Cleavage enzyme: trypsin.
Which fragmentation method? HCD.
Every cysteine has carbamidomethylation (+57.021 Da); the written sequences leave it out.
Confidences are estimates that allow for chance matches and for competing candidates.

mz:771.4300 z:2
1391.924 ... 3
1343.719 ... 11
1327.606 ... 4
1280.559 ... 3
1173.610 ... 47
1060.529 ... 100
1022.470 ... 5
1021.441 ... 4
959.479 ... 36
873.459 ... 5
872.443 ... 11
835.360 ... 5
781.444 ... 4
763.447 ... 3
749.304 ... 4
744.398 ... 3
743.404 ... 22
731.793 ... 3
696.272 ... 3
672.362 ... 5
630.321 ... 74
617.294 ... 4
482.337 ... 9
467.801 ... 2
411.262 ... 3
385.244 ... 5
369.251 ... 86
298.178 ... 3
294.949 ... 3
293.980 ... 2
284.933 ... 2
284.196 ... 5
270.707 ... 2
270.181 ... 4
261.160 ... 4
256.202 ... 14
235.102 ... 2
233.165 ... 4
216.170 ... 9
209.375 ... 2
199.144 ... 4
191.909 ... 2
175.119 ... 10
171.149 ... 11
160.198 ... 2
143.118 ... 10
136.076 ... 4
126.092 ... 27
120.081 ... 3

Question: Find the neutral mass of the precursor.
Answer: Take the m/z, subtract 1.00728, multiply what remains by 2, and you get 1540.845 Da.

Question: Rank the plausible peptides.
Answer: VVK[+42.0106]ITSEIPQTER
Conf.: very likely, 95%

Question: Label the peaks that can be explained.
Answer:
ion	m/z
immonium K(ac)-NH3	126.09
immonium K(ac)	143.12
a2	171.15
y1	175.12
b2	199.14
internal K[+42.0106]I-CO	256.20
internal VK[+42.0106]	270.18
internal K[+42.0106]I	284.20
b3	369.25
internal K[+42.0106]IT	385.24
b4	482.34
y5	630.32
y11++	672.36
y6	743.40
b7-H2O	781.44
y7	872.44
y8	959.48
y9	1060.53
y10	1173.61
y11	1343.72

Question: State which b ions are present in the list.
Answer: b2, b3 and b4.

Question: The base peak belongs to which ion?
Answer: m/z 1060.529 = y9; the last 9 residues (TSEIPQTER), charge 1+.